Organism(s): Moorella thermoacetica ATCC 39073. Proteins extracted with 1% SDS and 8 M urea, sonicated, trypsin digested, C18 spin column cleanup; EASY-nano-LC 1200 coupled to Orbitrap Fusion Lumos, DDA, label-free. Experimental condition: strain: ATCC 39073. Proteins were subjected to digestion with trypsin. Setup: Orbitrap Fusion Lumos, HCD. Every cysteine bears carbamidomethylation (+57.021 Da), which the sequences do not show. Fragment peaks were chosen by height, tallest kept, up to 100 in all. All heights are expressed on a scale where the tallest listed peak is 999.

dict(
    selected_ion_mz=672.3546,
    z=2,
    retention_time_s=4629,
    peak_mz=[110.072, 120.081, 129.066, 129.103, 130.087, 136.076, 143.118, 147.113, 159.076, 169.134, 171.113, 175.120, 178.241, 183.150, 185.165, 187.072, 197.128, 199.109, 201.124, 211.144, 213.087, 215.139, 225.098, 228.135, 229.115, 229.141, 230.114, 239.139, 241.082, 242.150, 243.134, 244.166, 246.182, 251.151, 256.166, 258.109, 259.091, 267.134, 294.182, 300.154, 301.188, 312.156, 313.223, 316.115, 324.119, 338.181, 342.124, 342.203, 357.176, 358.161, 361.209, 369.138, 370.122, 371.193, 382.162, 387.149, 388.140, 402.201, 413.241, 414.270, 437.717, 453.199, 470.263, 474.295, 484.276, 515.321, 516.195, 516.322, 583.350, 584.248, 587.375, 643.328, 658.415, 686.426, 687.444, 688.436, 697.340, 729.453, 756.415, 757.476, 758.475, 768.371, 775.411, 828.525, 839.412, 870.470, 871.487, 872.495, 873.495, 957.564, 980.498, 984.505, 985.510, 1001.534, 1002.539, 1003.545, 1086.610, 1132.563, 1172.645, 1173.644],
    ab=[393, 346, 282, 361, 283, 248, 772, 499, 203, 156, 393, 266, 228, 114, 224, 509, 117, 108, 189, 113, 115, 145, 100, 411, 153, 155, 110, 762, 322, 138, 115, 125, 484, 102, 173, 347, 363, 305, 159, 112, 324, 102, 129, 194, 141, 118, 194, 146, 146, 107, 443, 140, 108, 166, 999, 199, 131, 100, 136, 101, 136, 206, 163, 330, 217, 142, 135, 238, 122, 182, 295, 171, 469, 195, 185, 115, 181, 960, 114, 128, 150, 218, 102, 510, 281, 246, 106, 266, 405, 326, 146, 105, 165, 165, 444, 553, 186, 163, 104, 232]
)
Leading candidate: AGEEEVAALIDVK, 0.99
Mods: none | Chemical formula: C58H98N14O22 | Monoisotopic mass: 1342.6980 Da | Error: -2.5 ppm | Share of listed intensity explained: 31% | Cleavages seen: 11 of 12 | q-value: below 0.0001 | Order taken from the database: A1-G2
Assigned peaks: 147.113 y1 +K, 246.182 y2 +V, 361.209 y3 +D, 474.295 y4 +I, 587.375 y5 +L, 658.415 y6 +A, 729.453 y7 +A, 828.525 y8 +V, 957.564 y9 +E, 1086.610 y10 +E, 129.066 b2 +AG, 258.109 b3 +E, 387.149 b4 +E, 516.195 b5 +E, 129.103 y1-H2O, 130.087 y1-NH3, 369.138 b4-H2O, 230.114 a3, 242.150 int(VAA), 256.166 int(AAL), 300.154 int(EVA), 316.115 int(GEE), 342.203 int(LID), 358.161 int(EEV), 371.193 int(EVAA), 413.241 int(ALID)
Further peaks fit a co-eluting peptide: GLGLEDAGITLGPK (2+, m/z 670.87): 171.113 b2, 228.135 b3, 244.166 y2, 301.188 y3, 414.270 y4, 470.263 b5, 515.321 y5, 871.487 y9